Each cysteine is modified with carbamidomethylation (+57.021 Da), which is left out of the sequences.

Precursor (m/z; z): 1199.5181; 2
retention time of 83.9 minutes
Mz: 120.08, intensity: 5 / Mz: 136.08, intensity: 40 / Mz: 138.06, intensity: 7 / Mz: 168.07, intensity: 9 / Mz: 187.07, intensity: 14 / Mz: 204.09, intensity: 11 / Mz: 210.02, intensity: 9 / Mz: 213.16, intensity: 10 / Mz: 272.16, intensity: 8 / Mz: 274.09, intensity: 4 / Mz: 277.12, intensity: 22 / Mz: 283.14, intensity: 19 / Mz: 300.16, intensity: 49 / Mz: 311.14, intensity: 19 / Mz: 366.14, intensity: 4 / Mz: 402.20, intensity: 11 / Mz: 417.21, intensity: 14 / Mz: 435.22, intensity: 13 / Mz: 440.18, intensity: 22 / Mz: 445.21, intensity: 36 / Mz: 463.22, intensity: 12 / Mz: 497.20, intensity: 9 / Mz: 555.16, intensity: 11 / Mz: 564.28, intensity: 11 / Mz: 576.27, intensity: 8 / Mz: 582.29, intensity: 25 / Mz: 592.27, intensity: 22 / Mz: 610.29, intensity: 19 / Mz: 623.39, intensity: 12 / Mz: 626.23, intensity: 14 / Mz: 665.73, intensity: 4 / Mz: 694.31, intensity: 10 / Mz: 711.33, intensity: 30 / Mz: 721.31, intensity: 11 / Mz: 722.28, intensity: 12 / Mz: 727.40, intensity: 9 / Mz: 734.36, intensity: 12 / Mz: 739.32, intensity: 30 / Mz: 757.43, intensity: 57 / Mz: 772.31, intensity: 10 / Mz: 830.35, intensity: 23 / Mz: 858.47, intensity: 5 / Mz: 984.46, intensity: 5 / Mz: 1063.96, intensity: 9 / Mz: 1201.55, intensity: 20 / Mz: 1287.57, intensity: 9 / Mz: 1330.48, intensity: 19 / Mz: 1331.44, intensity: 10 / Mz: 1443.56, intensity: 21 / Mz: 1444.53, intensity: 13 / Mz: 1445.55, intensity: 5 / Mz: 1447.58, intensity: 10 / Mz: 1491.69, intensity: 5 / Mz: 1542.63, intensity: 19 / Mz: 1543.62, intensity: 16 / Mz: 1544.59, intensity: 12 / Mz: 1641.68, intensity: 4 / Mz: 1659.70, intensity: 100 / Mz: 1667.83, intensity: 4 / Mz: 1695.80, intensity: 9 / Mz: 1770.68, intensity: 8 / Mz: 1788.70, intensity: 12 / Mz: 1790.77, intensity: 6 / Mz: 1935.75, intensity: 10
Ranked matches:
- EGIYFEPDCSSEDMDHGVLVV - 90%
Mods: only the fixed ones; Cleavages seen: 6 of 20; From protein: Procathepsin L (CTSL, P07711); Residues: 261-281; Species: Homo sapiens; Precursor neutral mass: 2397.022 Da; Order taken from the database: E1-G2, P7-D15, H16-V21
Peaks accounted for:
m/z 623.39: y6
m/z 1659.70: y15
m/z 830.35: y15(2+)
m/z 187.07: b2 +EG
m/z 300.16: b3 +I
m/z 463.22: b4 +Y
m/z 610.29: b5 +F
m/z 739.32: b6 +E
m/z 1641.68: y15-18
m/z 445.21: b4-18
m/z 592.27: b5-18
m/z 721.31: b6-18
m/z 272.16: a3
m/z 435.22: a4
m/z 582.29: a5
m/z 711.33: a6
m/z 440.18: int. YFE
m/z 120.08: immonium F
m/z 136.08: immonium Y

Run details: The sample originates from Homo sapiens. Conditions of this sample: material: tracheal aspirate; clinical group: intubated premature infant with lung injury. Digestion was done with trypsin. Which instrument and fragmentation? Q Exactive and HCD.